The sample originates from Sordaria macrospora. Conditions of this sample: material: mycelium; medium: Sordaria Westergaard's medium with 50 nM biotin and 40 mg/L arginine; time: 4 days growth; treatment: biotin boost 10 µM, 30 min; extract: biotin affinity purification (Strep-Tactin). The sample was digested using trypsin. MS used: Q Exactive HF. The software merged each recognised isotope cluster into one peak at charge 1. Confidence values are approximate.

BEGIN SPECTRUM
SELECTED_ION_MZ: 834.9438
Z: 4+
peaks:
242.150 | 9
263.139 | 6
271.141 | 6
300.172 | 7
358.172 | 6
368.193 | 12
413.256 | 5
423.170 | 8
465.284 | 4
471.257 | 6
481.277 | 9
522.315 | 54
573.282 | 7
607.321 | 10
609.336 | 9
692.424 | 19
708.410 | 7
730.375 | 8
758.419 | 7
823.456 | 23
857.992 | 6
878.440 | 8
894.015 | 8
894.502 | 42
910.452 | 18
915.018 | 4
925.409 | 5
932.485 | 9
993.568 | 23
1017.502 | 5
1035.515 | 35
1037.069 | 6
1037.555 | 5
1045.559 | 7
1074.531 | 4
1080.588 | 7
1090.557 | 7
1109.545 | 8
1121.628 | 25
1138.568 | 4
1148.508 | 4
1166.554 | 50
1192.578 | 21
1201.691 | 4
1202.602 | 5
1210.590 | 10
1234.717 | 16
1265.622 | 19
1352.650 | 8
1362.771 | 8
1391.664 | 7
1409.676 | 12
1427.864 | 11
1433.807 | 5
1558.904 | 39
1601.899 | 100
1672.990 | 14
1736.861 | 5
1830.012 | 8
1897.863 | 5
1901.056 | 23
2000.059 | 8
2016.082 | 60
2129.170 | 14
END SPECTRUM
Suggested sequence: LQVEHPTTEMVSGVNLPAAQLQVAMGIPLHR
P(correct): 0.99
Molecular formula: C146H242N42O43S2
Monoisotopic mass: 3335.7482 Da
Backbone bonds with an ion: 19 of 30
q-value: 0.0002
Protein: Biotin carboxylase (SMACR_09567, A0A8S8ZG96)
Protein's organism: Sordaria macrospora
Measured neutral mass: 3335.746 Da
Order not shown by the fragments: L1-Q2, V3-H5, P6-E9, P17-A18, G26-I27, P28-R31
Marked peaks:
522.315 y4
692.424 y6
823.456 y7
894.502 y8
993.568 y9
1121.628 y10
1234.717 y11
1362.771 y12
1433.807 y13
1601.899 y15
857.992 y16²⁺
915.018 y17²⁺
242.150 b2
607.321 b5
1035.515 b9
1166.554 b10
1265.622 b11
1352.650 b12
1409.676 b13
1017.502 b9-H2O
1391.664 b13-H2O
271.141 internal GVN
358.172 internal SGVN
368.193 internal PAAQ
481.277 internal PAAQL
609.336 internal PAAQLQ